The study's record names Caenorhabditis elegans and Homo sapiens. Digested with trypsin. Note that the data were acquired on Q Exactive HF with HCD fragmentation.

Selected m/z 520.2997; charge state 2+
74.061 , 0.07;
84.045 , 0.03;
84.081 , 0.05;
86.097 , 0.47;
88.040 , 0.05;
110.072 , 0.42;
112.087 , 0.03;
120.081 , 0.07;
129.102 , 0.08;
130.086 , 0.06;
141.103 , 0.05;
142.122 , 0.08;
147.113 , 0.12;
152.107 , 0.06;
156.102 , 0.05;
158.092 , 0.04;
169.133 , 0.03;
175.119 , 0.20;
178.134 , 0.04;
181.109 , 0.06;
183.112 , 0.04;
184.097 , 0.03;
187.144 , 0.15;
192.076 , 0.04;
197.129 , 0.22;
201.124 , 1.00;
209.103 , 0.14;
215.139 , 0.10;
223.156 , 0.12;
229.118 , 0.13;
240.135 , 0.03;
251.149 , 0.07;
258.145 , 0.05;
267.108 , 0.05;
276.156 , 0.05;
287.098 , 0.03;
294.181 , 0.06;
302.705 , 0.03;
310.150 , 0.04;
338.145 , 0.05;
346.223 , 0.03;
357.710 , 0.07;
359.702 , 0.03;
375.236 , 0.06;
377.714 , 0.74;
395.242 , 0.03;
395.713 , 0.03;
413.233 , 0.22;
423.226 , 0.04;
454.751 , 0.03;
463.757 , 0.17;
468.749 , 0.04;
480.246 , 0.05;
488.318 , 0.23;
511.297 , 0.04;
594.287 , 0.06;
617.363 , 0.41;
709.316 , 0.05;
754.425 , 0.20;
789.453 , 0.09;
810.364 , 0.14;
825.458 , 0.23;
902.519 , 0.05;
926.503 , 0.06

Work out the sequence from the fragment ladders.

The precursor is at m/z 520.2997, its charge is 2+, and its neutral mass is 1038.585 Da.

The y ions, taken from the C-terminus, build up from water plus a proton (19.018):
y1 175.119: +156.101 = R
y3 375.236: +200.117 = maybe L/I + S, or T + V; order not shown
y4 488.318: +113.082 = L/I
y5 617.363: +129.045 = E
y6 754.425: +137.062 = H
y7 825.458: +71.033 = A
y8 926.503: +101.045 = T
Subtract the last y ion from the whole peptide (MH+): 113.09 = L/I

These singly charged ions give only part of the sequence: LTAHEL[gap 200.117]R. Mass does not tell L from I, so L stands for either.

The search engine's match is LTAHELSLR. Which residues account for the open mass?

200.117 = SL (calculated 200.116)
Its calculated mass is 1038.582 Da, and the precursor gives 1038.585.

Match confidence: confident, 99%
Peak annotations: 175.119 (y1), 375.236 (y3), 488.318 (y4), 617.363 (y5), 754.425 (y6), 377.714 (y6(2+)), 825.458 (y7), 413.233 (y7(2+)), 926.503 (y8), 463.757 (y8(2+)), 215.139 (b2), 158.092 (y1-17), 454.751 (y8-18(2+)), 197.129 (b2-18), 187.144 (a2), 511.297 (prec-18(2+)), 181.109 (internal AH-28), 183.112 (internal LS-18), 201.124 (internal LS), 209.103 (internal AH), 267.108 (internal HE), 310.150 (internal TAH), 338.145 (internal AHE), 74.061 (immonium T), 84.045 (immonium E-18), 86.097 (immonium L/I), 110.072 (immonium H), 112.087 (immonium R-17)